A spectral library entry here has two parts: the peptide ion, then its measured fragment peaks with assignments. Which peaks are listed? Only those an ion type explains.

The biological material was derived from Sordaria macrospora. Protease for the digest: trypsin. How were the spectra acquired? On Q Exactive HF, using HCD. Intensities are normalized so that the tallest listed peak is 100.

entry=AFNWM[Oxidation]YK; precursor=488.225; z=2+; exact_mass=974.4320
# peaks
840.404(2) <y6-CH4SO>
757.334(6) <y5>
693.335(11) <y5-CH4SO>
643.290(6) <y4>
579.293(6) <y4-CH4SO>
457.213(11) <y3>
448.167(5) <NWM[Oxidation] internal>
393.215(7) <y3-CH4SO>
334.122(2) <WM[Oxidation] internal>
311.109(2) <M[Oxidation]Y internal>
310.177(12) <y2>
301.130(9) <NW internal>
283.112(2) <M[Oxidation]Y-CO internal>
273.136(2) <NW-CO internal>
219.112(10) <b2>
191.118(59) <a2>
159.092(5) <Imm-W>
147.113(8) <y1>
136.076(6) <Imm-Y>
130.087(7) <y1-NH3>
129.102(12) <y1-H2O>
120.081(100) <Imm-F>
87.056(5) <Imm-N>
84.082(11) <Imm-K-NH3>
Certainty: 0.99